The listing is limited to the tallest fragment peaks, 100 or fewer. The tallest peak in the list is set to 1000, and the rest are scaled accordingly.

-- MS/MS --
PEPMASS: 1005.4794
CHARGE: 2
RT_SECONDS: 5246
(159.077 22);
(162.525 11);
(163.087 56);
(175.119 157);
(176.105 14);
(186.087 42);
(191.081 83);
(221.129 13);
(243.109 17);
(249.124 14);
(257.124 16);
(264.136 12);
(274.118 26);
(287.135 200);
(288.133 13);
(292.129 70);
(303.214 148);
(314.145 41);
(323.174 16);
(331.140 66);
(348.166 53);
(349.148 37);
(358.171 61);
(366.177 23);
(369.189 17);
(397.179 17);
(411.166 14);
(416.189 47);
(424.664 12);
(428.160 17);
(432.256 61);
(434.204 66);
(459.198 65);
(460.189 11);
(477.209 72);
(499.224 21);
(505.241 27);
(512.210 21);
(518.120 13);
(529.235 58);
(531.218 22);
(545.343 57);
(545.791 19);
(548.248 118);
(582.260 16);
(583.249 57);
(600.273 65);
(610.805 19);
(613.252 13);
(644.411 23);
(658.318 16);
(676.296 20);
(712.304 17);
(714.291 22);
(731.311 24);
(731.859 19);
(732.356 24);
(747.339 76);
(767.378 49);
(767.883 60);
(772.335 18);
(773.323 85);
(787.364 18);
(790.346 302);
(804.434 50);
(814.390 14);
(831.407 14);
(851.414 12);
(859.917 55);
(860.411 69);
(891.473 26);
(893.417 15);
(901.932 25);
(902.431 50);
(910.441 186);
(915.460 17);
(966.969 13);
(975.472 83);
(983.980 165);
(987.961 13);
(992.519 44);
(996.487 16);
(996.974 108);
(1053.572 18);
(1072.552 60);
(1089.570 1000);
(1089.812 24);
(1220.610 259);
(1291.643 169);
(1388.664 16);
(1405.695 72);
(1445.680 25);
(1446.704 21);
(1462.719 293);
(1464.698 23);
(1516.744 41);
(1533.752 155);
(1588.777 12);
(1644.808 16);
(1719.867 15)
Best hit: (+43.01)-FTGQAGNAMPTSC(+57.02)VLEKR
Match confidence: medium
Alternatives: n/a
Observed mass: 2008.944 Da
Peak annotations: 159.077 = int. TG, 163.087 = a1, 175.119 = y1, 186.087 = int. GQ, 191.081 = b1, 243.109 = int. AGN, 257.124 = int. GQA, 264.136 = a2, 274.118 = b2-H2O, 287.135 = int. TGQ, 292.129 = b2, 303.214 = y2, 314.145 = int. GQAG, 331.140 = b3-H2O, 349.148 = b3, 358.171 = int. TGQA, 432.256 = y3, 459.198 = b4-H2O, 477.209 = b4, 531.218 = b5-NH3, 545.343 = y4, 548.248 = b5, 610.805 = y10++, 644.411 = y5, 658.318 = int. PTSC(+57.02)VL, 731.859 = y13++, 732.356 = y13++ 13C, 767.378 = y14++, 767.883 = y14++ 13C, 772.335 = b8-H2O, 773.323 = b8-NH3, 790.346 = b8, 804.434 = y6, 831.407 = y15++, 851.414 = y16-NH3++, 859.917 = y16++, 860.411 = y16++ 13C, 891.473 = y7, 901.932 = y17-NH3++, 902.431 = y17-NH3++ 13C, 910.441 = y17++, 992.519 = y8, 996.974 = precursor-NH3++, 1072.552 = y9-NH3, 1089.570 = y9, 1220.610 = y10, 1291.643 = y11, 1388.664 = y12-NH3, 1405.695 = y12, 1445.680 = y13-NH3, 1462.719 = y13, 1533.752 = y14

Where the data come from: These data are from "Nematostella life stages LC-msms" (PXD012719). The sample is from Nematostella vectensis. The digestion used trypsin. Instrument: Q Exactive (fragmentation by HCD).